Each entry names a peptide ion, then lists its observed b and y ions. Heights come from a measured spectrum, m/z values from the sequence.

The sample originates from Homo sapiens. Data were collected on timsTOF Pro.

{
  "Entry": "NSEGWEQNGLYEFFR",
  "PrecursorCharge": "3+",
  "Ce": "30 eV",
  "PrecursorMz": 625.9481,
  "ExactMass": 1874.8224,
  "peak_mz": [331.125, 469.256, 598.298, 703.268, 761.362, 874.446, 931.467, 1045.510],
  "rel_int": [87.5, 100.0, 9.4, 56.2, 67.7, 46.9, 21.9, 49.0],
  "ann": ["b3", "y3", "y4", "b6", "y5", "y6", "y7", "y8"]
}

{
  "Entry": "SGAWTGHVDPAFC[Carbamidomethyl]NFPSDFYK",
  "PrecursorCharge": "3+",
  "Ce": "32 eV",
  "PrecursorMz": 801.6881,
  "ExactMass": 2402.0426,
  "peak_mz": [457.245, 504.730, 540.249, 572.271, 589.253, 613.783, 659.304, 697.305, 698.306, 746.832, 756.356, 824.354, 903.425, 911.401, 1017.468, 1047.444, 1079.490, 1094.483, 1226.559, 1324.567],
  "rel_int": [41.7, 100.0, 94.9, 44.0, 23.4, 44.0, 46.9, 43.4, 25.1, 33.7, 85.2, 48.0, 24.0, 33.2, 13.1, 50.3, 14.9, 26.3, 31.4, 20.0],
  "ann": ["y3", "b10²⁺", "b11²⁺", "y4", "y9²⁺", "b12²⁺", "y5", "b7", "y11²⁺", "y12²⁺", "y6", "b15²⁺", "y7", "b9", "y8", "b19²⁺", "b11", "y18²⁺", "b12", "y10"]
}

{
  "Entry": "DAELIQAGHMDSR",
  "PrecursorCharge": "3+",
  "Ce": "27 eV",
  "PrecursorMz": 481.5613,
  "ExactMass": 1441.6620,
  "peak_mz": [262.151, 316.114, 323.142, 351.653, 377.178, 387.172, 429.198, 451.201, 507.743, 508.218, 542.282, 564.285, 591.266, 628.806, 645.277, 702.299, 773.336, 901.394, 1014.479],
  "rel_int": [49.9, 56.6, 20.2, 83.0, 29.1, 30.7, 27.2, 56.1, 43.1, 79.2, 21.8, 25.9, 26.4, 27.2, 56.3, 84.1, 100.0, 44.2, 31.0],
  "ann": ["y2", "b3", "y5²⁺", "y6²⁺", "y3", "y7²⁺", "b4", "y8²⁺", "y9²⁺", "y4", "b5", "y10²⁺", "b11²⁺", "y11²⁺", "y5", "y6", "y7", "y8", "y9"]
}

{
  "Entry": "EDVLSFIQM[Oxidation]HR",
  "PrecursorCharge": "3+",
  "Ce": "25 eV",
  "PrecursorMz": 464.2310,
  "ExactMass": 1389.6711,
  "peak_mz": [424.216, 459.213, 467.732, 524.274, 587.272, 700.356, 847.424],
  "rel_int": [100.0, 74.8, 47.3, 49.6, 43.5, 84.7, 31.3],
  "ann": ["y6²⁺", "y3", "y7²⁺", "y8²⁺", "y4", "y5", "y6"]
}

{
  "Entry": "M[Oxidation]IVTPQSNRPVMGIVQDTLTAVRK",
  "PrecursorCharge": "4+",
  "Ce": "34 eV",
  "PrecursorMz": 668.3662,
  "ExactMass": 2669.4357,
  "peak_mz": [261.127, 344.229, 360.195, 461.243, 473.319, 565.830, 574.367, 686.354, 687.451, 714.360, 788.499, 884.466, 903.526, 1031.584, 1105.607, 1130.653, 1205.665],
  "rel_int": [45.8, 67.3, 47.1, 58.8, 51.0, 91.5, 100.0, 39.9, 46.4, 13.7, 49.7, 52.9, 56.2, 29.4, 54.2, 13.1, 15.7],
  "ann": ["b2", "y6²⁺", "b3", "b4", "y4", "y10²⁺", "y5", "b6", "y6", "b13²⁺", "y7", "b16²⁺", "y8", "y9", "y20²⁺", "y10", "y22²⁺"]
}

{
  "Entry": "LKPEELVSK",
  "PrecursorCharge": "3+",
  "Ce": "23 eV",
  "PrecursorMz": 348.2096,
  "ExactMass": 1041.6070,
  "peak_mz": [234.145, 333.213, 339.239, 401.221, 446.297, 465.269, 801.435],
  "rel_int": [61.9, 63.6, 65.2, 100.0, 51.7, 95.8, 40.7],
  "ann": ["y2", "y3", "b3", "y7²⁺", "y4", "y8²⁺", "y7"]
}

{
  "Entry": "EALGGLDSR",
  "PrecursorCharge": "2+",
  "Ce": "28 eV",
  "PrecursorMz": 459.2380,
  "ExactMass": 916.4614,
  "peak_mz": [262.151, 371.193, 377.178, 490.262, 541.298, 547.283, 604.305, 717.389, 788.426],
  "rel_int": [67.5, 20.7, 62.0, 24.9, 26.6, 53.1, 100.0, 80.0, 26.6],
  "ann": ["y2", "b4", "y3", "y4", "b6", "y5", "y6", "y7", "y8"]
}

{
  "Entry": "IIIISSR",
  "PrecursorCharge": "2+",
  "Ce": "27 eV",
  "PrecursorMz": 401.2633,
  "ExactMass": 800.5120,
  "peak_mz": [227.175, 262.151, 349.183, 462.267, 575.351, 688.435],
  "rel_int": [40.5, 31.1, 61.4, 69.3, 100.0, 55.7],
  "ann": ["b2", "y2", "y3", "y4", "y5", "y6"]
}

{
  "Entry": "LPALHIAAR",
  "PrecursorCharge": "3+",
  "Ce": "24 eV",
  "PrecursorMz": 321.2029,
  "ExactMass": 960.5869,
  "peak_mz": [282.181, 424.759, 430.277, 567.336, 680.420, 751.457],
  "rel_int": [60.0, 99.2, 100.0, 78.4, 44.0, 36.0],
  "ann": ["b3", "y8²⁺", "y4", "y5", "y6", "y7"]
}

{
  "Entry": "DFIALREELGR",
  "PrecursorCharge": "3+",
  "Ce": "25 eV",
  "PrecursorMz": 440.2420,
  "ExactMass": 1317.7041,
  "peak_mz": [263.103, 345.224, 380.209, 436.751, 472.270, 474.267, 528.812, 602.346, 603.310, 759.411],
  "rel_int": [75.7, 38.1, 39.2, 100.0, 74.6, 43.7, 55.8, 56.9, 24.9, 29.3],
  "ann": ["b2", "y3", "y6²⁺", "y7²⁺", "y8²⁺", "y4", "y9²⁺", "y10²⁺", "y5", "y6"]
}

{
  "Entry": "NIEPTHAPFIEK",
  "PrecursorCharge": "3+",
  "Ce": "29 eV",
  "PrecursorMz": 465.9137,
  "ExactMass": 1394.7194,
  "peak_mz": [228.134, 276.155, 389.239, 421.232, 520.282, 536.308, 633.361, 704.398, 763.373, 841.457, 942.504],
  "rel_int": [100.0, 77.2, 33.3, 99.1, 83.3, 80.7, 88.6, 43.8, 36.0, 9.6, 54.4],
  "ann": ["b2", "y2", "y3", "y7²⁺", "y9²⁺", "y4", "y5", "y6", "b7", "y7", "y8"]
}

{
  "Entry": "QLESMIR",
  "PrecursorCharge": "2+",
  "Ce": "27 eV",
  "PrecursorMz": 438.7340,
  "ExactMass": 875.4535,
  "peak_mz": [288.203, 419.243, 506.276, 635.318, 702.349, 748.402],
  "rel_int": [21.1, 21.8, 100.0, 91.0, 8.5, 21.7],
  "ann": ["y2", "y3", "y4", "y5", "b6", "y6"]
}

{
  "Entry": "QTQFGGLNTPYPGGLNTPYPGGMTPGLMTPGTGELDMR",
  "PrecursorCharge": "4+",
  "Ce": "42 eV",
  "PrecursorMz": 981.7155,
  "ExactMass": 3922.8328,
  "peak_mz": [306.159, 358.172, 488.232, 534.270, 604.276, 689.329, 720.334, 737.855, 788.379, 821.382, 878.404, 947.458, 959.447, 975.456, 1076.504, 1089.505, 1207.545, 1207.574, 1474.703],
  "rel_int": [65.4, 55.6, 18.0, 17.3, 35.3, 31.6, 53.4, 49.6, 48.9, 48.1, 64.6, 48.1, 18.0, 45.1, 37.6, 68.4, 21.8, 56.4, 100.0],
  "ann": ["y2", "b3", "y9²⁺", "y4", "y11²⁺", "y13²⁺", "y6", "y14²⁺", "y15²⁺", "y7", "y8", "b9", "y19²⁺", "y9", "y10", "y21²⁺", "y11", "b11", "y14"]
}

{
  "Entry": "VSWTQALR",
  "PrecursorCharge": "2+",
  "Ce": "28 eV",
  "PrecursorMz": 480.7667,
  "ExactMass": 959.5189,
  "peak_mz": [359.240, 487.299, 588.346, 774.426, 861.458],
  "rel_int": [100.0, 65.5, 54.6, 21.0, 39.5],
  "ann": ["y3", "y4", "y5", "y6", "y7"]
}